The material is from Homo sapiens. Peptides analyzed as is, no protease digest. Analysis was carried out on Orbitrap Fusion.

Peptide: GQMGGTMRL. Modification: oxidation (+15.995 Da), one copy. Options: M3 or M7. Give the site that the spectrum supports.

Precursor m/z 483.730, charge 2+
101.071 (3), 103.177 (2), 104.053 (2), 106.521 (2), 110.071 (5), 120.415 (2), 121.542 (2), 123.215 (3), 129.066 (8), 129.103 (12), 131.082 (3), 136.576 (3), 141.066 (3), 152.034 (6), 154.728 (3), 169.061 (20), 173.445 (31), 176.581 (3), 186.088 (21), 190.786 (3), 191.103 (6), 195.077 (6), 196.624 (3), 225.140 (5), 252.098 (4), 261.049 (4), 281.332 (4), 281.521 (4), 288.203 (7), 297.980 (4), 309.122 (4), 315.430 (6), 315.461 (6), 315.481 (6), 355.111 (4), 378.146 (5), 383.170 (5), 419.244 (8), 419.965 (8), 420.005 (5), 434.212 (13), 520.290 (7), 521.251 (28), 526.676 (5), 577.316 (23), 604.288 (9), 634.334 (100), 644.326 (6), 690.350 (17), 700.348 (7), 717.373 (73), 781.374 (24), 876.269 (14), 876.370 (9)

M3 bears the modification, and the peptide is GQM(+15.99)GGTMRL. M3 accounts for y3 at 419.244, y5 at 577.316 and y6 at 634.334, which M7 cannot do.

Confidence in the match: very high
Identified fragments: 101.07 imm(Q) | 104.05 imm(M) | 169.06 b2-NH3 | 186.09 b2 | 288.20 y2 | 383.17 b5-CH4SO | 419.24 y3 | 520.29 y4 | 577.32 y5 | 634.33 y6 | 717.37 y7-CH4SO | 781.37 y7